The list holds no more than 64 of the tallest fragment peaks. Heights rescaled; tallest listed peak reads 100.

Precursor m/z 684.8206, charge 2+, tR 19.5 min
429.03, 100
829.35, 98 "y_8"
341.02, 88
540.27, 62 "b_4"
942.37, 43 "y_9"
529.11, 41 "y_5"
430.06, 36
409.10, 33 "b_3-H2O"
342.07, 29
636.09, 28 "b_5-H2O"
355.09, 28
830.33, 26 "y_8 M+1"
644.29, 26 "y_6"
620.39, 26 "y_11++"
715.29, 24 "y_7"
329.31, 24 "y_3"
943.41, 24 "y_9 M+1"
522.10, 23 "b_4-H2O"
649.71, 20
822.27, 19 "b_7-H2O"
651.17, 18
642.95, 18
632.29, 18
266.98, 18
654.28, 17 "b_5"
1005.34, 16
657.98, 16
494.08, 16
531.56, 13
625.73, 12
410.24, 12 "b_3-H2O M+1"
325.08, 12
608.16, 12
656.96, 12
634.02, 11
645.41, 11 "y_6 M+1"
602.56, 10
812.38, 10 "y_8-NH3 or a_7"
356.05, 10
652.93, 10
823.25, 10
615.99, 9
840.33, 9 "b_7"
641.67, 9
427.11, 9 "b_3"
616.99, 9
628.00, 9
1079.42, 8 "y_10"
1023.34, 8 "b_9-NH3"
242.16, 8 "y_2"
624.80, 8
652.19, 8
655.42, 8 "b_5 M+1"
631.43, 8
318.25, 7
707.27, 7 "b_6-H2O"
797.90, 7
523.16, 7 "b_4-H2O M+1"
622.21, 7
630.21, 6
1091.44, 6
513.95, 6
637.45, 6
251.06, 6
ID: EC[Carbamidomethyl]HLNADTVSSK[Label:13C(6)15N(2)] [99%]
Modifications: carbamidomethylation on C2 and a heavy SILAC label on K12 | Calculated mass: 1367.6231 Da | Error: +2.6 ppm | Intensity explained: 49% | Cleavages seen: 9 of 11 | Organism: Homo sapiens | Measured neutral mass: 1367.627 Da

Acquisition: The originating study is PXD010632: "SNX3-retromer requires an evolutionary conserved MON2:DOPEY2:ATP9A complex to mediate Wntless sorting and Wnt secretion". The biological material was derived from Homo sapiens. Sample conditions: strain: RPE-1; material: cell lysate; extract: GFP nanotrap immunoprecipitation; silac channels: GFP (light), GFP-SNX3 (medium), GFP-SNX12 (heavy). Digested with trypsin. The instrument was LTQ Orbitrap Velos, and the fragmentation method was CID. Fragment masses are of low resolution, good to about 0.5 m/z.